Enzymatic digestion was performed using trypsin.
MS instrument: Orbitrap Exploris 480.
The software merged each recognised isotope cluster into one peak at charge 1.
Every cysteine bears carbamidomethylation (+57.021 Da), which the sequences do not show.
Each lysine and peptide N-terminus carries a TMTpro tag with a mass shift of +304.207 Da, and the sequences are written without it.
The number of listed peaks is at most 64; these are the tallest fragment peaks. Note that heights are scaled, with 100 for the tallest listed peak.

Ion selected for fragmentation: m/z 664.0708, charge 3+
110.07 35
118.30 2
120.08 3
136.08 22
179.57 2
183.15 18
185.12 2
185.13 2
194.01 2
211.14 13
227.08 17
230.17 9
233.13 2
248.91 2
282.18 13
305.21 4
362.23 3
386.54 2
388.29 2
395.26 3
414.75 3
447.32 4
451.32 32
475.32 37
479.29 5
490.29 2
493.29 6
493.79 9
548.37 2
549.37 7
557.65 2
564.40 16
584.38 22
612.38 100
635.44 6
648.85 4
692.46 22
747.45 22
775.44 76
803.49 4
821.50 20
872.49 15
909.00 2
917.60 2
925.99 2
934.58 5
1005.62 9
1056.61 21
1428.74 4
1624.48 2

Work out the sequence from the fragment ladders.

A neutral mass of 1989.191 Da follows from the precursor at m/z 664.0708 with charge 3+.

y series from the C-terminal end, starting value H2O + H+ (19.018):
y1 451.32: +432.30 = K(+304.21)
y2 564.40: +113.08 = L/I
y3 635.44: +71.04 = A
y4 692.46: +57.02 = G
y5 821.50: +129.04 = E
y6 934.58: +113.08 = L/I
y7 1005.62: +71.04 = A
Mass difference, last y ion to MH+: 984.58 = a stretch of undetermined residues

Take a proton (1.007) as the start and read the b series from the N-terminus:
b1 362.23: +361.22 = G with the terminal +304.21
b2 475.32: +113.09 = L/I
b3 612.38: +137.06 = H
b4 775.44: +163.06 = Y
b5 872.49: +97.05 = P
b7 1056.61: +184.12 = a gap that fits A + L/I (order open)

Across the two ladders, b 872.49 to the complement of y 1005.62: 113.10 = L/I

For the matched peptide, GLHYPIALEGALK, the calculated mass is 1989.191 Da. The steps do not tell L from I, so the letters chosen there are not shown by the ladders.

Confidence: confident, 99%
Assigned peaks: 451.32 y1; 564.40 y2; 635.44 y3; 692.46 y4; 821.50 y5; 934.58 y6; 1005.62 y7; 362.23 b1; 475.32 b2; 612.38 b3; 775.44 b4; 872.49 b5; 493.29 b6^2; 1056.61 b7; 803.49 y5-H2O; 447.32 a2; 584.38 a3; 747.45 a4; 183.15 int(PI-CO); 185.13 int(IA); 211.14 int(PI); 282.18 int(PIA); 395.26 int(PIAL); 110.07 immonium H; 136.08 immonium Y; 305.21 cleaved tag